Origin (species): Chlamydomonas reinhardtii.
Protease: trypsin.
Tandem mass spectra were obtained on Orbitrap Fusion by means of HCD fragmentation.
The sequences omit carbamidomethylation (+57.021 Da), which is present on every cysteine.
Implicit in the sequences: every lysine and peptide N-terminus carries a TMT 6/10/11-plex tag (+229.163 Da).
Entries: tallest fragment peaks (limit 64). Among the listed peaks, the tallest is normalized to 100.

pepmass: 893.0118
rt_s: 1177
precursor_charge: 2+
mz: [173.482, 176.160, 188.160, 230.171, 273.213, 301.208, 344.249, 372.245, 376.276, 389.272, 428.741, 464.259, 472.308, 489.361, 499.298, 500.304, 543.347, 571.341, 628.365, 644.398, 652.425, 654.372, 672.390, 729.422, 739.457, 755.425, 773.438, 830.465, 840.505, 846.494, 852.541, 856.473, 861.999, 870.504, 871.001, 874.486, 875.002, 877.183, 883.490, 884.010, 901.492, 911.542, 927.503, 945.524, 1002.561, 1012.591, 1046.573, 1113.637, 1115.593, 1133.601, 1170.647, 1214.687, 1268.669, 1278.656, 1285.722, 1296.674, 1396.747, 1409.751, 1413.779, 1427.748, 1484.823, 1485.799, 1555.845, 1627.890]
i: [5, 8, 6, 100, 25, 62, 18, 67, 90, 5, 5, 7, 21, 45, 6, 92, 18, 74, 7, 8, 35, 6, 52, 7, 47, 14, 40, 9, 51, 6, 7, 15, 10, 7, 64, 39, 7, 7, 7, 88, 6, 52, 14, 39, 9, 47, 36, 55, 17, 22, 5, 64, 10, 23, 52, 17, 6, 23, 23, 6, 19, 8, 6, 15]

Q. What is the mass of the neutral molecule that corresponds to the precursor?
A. 1784.009 Da; that is (m/z − 1.00728) times 2.

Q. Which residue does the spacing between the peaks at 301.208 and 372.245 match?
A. That is a gap of 71.037, so it matches alanine (A) (residue mass 71.037).

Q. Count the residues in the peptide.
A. Residues: 13.

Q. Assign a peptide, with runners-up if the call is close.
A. AAQATTTATSYLK
Estimated probability: 99%
Not ruled out: none

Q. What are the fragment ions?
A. 376.276 is y1; 489.361 is y2; 652.425 is y3; 739.457 is y4; 840.505 is y5; 911.542 is y6; 1012.591 is y7; 1113.637 is y8; 1214.687 is y9; 1285.722 is y10; 1413.779 is y11; 1484.823 is y12; 301.208 is b1; 372.245 is b2; 500.304 is b3; 571.341 is b4; 672.390 is b5; 773.438 is b6; 874.486 is b7; 945.524 is b8; 1046.573 is b9; 1133.601 is b10; 1296.674 is b11; 1409.751 is b12; 1396.747 is y11-NH3; 755.425 is b6-H2O; 856.473 is b7-H2O; 927.503 is b8-H2O; 1115.593 is b10-H2O; 1278.656 is b11-H2O; 273.213 is a1; 344.249 is a2; 472.308 is a3; 543.347 is a4; 644.398 is a5; 846.494 is a7; 1268.669 is a11; 884.010 is prec-H2O²⁺; 230.171 is intact tag

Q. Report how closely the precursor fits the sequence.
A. The m/z should be 893.0116 in theory, so the error is +0.3 ppm.

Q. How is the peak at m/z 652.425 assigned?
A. What appears at m/z 652.425 is y3, namely the last 3 residues (YLK), charge 1+.

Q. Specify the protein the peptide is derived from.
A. Uncharacterized protein (CHLRE_18g750047v5, A0A2K3CNK7), residues 2356 to 2368; it is shared, with other genes numbering 1.

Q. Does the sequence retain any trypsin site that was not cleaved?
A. The peptide contains none.